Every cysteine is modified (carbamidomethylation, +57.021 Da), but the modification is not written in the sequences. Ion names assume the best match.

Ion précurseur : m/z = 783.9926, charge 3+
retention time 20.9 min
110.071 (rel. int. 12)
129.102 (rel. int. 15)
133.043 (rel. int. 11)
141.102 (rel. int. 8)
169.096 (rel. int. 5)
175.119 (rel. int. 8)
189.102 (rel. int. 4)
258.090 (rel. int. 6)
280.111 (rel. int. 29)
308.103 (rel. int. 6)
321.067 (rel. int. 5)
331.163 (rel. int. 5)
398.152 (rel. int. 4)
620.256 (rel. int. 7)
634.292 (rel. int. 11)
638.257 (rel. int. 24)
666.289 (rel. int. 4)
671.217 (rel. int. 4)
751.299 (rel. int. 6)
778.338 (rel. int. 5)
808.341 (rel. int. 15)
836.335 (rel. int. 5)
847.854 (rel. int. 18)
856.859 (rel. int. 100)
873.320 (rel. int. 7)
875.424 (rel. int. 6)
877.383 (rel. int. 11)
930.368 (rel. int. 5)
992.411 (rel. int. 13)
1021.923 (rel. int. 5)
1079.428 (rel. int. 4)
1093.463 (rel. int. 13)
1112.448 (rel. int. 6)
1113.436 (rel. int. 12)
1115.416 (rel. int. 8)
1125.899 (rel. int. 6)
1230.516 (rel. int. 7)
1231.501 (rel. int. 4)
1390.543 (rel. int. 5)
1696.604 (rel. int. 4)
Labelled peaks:
175.12,y1
634.29,y5
877.38,y7
992.41,y8
1093.46,y9
1230.52,y10
1390.54,y11
808.34,y13 2+
856.86,y14 2+
1021.92,y17 2+
308.10,b2
638.26,b5
751.30,y12-NH3 2+
847.85,y14-H2O 2+
620.26,b5-H2O
1079.43,b18-H2O 2+
133.04,a1
280.11,a2
331.16,internal KSD
110.07,imm. H
Possible sequences: {"CFKSDPPQCHTDQDCLGER": "99%"}
Calculated monoisotopic mass: 2348.9573 Da
Mass error: -0.5 ppm
Backbone bonds with an ion: 10 of 18
Observed mass: 2348.956 Da

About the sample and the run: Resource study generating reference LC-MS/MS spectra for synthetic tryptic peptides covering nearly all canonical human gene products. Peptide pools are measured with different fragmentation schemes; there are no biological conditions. Fragmentation was done with HCD. These are synthetic peptides, not a digest.